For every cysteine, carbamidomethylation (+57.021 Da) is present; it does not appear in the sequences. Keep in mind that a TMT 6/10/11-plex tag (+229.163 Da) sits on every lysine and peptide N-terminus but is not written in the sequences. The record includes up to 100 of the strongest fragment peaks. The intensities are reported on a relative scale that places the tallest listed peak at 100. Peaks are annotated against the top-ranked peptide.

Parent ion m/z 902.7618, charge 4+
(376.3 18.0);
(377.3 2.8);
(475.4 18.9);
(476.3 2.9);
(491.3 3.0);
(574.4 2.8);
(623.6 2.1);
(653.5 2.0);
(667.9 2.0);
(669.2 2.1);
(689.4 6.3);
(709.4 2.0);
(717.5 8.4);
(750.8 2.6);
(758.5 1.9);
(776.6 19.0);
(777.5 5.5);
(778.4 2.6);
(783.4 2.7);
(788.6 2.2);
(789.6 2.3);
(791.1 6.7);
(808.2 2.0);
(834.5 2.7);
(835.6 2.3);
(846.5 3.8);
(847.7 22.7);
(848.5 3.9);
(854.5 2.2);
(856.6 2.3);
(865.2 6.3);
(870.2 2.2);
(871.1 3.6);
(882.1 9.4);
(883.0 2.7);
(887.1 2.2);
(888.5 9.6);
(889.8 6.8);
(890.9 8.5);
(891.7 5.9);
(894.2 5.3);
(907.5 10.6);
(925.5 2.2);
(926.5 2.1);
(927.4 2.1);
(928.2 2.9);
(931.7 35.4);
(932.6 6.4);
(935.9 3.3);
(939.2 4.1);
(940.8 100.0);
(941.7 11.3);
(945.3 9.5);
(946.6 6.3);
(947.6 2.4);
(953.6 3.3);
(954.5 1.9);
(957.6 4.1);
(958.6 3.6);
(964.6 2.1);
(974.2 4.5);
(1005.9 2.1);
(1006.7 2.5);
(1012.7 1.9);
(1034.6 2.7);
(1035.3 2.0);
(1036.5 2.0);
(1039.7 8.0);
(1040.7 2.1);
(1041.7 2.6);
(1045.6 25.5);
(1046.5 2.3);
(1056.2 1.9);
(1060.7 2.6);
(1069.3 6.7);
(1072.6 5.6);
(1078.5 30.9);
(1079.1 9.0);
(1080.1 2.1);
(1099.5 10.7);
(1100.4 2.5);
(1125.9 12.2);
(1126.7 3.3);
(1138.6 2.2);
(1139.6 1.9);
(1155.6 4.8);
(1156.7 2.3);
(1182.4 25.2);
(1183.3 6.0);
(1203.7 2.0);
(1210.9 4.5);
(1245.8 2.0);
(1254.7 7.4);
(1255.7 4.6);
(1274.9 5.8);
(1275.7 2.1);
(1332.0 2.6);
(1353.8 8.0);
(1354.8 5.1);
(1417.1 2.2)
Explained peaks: 376.3 -> y(1), 377.3 -> y(1) M+1, 475.4 -> y(2), 476.3 -> y(2) M+1, 574.4 -> y(3), 689.4 -> y(4), 717.5 -> b(9) 2+, 776.6 -> y(5), 777.5 -> y(5) M+1, 847.7 -> b(11) 2+, 865.2 -> y(14) 2+, 882.1 -> b(12)-H2O 2+, 890.9 -> b(12) 2+, 931.7 -> b(13)-H2O 2+, 940.8 -> b(13) 2+, 946.6 -> y(7), 947.6 -> y(7) M+1, 1079.1 -> y(18)-H2O 2+, 1125.9 -> b(16) 2+, 1182.4 -> b(17) 2+, 1245.8 -> y(10)
Likeliest peptide: GLYGIKEDVFLSVPCILGQNGISDVVK (confidence 99%)
Molecular formula: C156[13C]12H274N35[15N]3O46S
Precursor error: -3.4 ppm
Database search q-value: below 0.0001

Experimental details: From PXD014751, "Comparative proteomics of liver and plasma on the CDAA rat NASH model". The biological source of the sample is Rattus norvegicus. Recorded for this sample: strain: Han Wistar (RjHan:WI); time: 12 weeks on diet; diet: CDAA and CSAA animals mixed in one TMT plex. The enzyme used for digestion was trypsin. Fragmentation by CID; spectra measured on Orbitrap Fusion Lumos. Fragment tolerance: 0.5 m/z.